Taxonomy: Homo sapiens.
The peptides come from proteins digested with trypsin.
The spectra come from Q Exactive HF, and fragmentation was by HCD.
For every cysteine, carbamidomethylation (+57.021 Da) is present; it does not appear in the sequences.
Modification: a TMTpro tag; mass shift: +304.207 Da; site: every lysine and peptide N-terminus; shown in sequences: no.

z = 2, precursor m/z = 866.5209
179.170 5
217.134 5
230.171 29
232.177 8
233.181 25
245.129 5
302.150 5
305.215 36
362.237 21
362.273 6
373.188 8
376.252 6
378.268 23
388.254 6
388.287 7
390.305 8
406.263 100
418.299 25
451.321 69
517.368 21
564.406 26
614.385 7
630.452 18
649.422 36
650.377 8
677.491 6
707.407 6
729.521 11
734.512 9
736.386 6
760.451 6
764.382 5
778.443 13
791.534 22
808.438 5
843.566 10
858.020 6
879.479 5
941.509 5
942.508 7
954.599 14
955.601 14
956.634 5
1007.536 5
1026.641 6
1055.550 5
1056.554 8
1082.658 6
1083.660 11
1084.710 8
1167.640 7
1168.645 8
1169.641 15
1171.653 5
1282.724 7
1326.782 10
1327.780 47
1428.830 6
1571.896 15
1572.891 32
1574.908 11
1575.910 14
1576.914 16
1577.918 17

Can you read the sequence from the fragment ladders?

Precursor m/z 866.5209, charge 2+, neutral mass 1731.027 Da.

y ions, from the C-terminus, starting at water plus a proton (19.018):
y1 451.321: +432.303 = K(+304.21)
y2 564.406: +113.085 = L/I
y3 677.491: +113.085 = L/I
y4 734.512: +57.021 = G
y5 791.534: +57.022 = G
y6 954.599: +163.065 = Y
y(n) 1082.658: +128.059 = a mass that would fit Q, or A + G
y(n) 1326.782: +244.124 = a mass that would fit F + P, or L/I + M
Step from the last y ion to MH+: 405.25 = T with the terminal +304.21

With a proton (1.007) as the starting point, the b ladder from the N-terminus reads:
b1 406.263: +405.256 = T with the terminal +304.21
b(n) 707.407: +301.144 = an unread stretch
b(n) 778.443: +71.036 = A
b(n) 941.509: +163.066 = Y
b(n) 1055.550: +114.041 = tentatively N, or G + G
b(n) 1168.645: +113.095 = L/I
Delta mass, final b ion to full peptide (MH+ minus water): 545.38 = a mass that would fit K(+304.21) + L/I

Between the cleavages of b 707.407 and y 1082.658, by the precursor mass: 57.02 = G

Sequence with mass gaps: T<244.124>GAYGGLLK. Read L as L or I.

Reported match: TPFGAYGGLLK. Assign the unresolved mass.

The gap of 244.124 is PF, calculated 244.121.
The peptide's calculated mass is 1731.022 Da.

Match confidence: confident, 99%
Ions assigned:
302.150 int. PFG
305.215 tag ion
373.188 int. PFGA
378.268 a1
406.263 b1
451.321 y1
564.406 y2
677.491 y3
707.407 b4
734.512 y4
778.443 b5
791.534 y5
941.509 b6
954.599 y6
955.601 y6 isotope
1055.550 b8
1082.658 y8
1168.645 b9
1326.782 y10
Looks chimeric with: LVIVNLQPTK (2+), giving b2 517.368, b3 630.452, y3 649.422, b4 729.521, b5 843.566, b7 1084.710